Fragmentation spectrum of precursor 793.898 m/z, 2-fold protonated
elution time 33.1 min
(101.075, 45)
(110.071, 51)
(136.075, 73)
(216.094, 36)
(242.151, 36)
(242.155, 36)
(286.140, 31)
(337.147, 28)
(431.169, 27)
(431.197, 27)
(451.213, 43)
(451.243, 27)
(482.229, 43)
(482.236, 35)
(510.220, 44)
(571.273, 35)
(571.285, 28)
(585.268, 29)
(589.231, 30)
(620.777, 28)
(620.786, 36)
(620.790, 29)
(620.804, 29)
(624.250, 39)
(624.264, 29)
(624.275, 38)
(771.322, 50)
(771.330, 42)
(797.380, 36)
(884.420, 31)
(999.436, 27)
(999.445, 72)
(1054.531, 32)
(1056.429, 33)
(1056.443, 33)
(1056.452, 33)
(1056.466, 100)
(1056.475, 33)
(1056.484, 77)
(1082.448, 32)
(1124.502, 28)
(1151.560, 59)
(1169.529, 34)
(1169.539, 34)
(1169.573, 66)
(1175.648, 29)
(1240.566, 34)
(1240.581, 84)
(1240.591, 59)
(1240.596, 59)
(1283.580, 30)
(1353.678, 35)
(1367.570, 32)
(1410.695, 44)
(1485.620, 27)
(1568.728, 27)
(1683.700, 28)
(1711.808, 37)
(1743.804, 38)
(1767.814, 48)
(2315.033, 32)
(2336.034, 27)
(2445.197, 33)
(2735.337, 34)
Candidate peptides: {"SDGLHNFIDGLAIGAS": "99%"}
Mods: none
Chemical formula: C69H107N19O24
Calculated mass: 1585.7736 Da
Bond coverage: 9 of 15
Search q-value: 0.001
Source protein: Metal cation symporter ZIP14 (SLC39A14, Q15043)
Protein positions: 343-358
Stretches of unproven order: S1-N6, A15-S16
Interpreted peaks:
(101.075, 45) unknown
(110.071, 51) Imm-H
(136.075, 73) unknown
(216.094, 36) y3-H2O
(242.151, 36) GLA internal
(242.155, 36) unknown
(286.140, 31) DGL internal
(337.147, 28) unknown
(431.169, 27) unknown
(431.197, 27) unknown
(451.213, 43) unknown
(451.243, 27) unknown
(482.229, 43) unknown
(482.236, 35) unknown
(510.220, 44) unknown
(571.273, 35) unknown
(571.285, 28) unknown
(585.268, 29) unknown
(589.231, 30) unknown
(620.777, 28) unknown
(620.786, 36) unknown
(620.790, 29) unknown
(620.804, 29) b12++
(624.250, 39) unknown
(624.264, 29) unknown
(624.275, 38) b6
(771.322, 50) unknown
(771.330, 42) b7
(797.380, 36) unknown
(884.420, 31) b8
(999.436, 27) unknown
(999.445, 72) b9
(1054.531, 32) unknown
(1056.429, 33) unknown
(1056.443, 33) unknown
(1056.452, 33) unknown
(1056.466, 100) unknown
(1056.475, 33) b10
(1056.484, 77) unknown
(1082.448, 32) unknown
(1124.502, 28) unknown
(1151.560, 59) b11-H2O
(1169.529, 34) unknown
(1169.539, 34) unknown
(1169.573, 66) b11
(1175.648, 29) unknown
(1240.566, 34) unknown
(1240.581, 84) unknown
(1240.591, 59) unknown
(1240.596, 59) b12
(1283.580, 30) unknown
(1353.678, 35) b13
(1367.570, 32) unknown
(1410.695, 44) b14
(1485.620, 27) unknown
(1568.728, 27) unknown
(1683.700, 28) unknown
(1711.808, 37) unknown
(1743.804, 38) unknown
(1767.814, 48) unknown
(2315.033, 32) unknown
(2336.034, 27) unknown
(2445.197, 33) unknown
(2735.337, 34) unknown

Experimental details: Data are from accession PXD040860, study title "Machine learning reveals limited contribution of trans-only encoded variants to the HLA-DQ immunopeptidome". The analysed material came from Homo sapiens. Digestion: none; peptides measured without protease treatment. Instrument for these spectra: TripleTOF 5600.